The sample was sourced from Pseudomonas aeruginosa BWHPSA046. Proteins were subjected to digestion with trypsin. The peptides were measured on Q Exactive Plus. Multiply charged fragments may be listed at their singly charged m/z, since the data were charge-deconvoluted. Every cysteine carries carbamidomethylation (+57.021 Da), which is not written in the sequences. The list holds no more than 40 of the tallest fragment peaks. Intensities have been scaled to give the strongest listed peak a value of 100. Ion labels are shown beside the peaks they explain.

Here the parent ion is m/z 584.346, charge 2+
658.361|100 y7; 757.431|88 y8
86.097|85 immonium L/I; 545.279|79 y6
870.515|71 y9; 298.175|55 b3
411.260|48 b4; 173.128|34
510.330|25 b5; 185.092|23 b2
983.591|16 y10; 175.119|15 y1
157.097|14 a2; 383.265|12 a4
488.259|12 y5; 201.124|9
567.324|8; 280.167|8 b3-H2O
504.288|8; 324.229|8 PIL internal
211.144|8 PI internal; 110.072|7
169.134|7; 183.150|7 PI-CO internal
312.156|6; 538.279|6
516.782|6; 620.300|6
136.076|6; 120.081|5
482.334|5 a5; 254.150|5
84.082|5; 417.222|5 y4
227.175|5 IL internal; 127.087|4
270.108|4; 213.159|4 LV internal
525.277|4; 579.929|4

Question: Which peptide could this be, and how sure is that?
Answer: SPILVIGAGANR
Estimated probability: 99%

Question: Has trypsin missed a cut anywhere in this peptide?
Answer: No, none.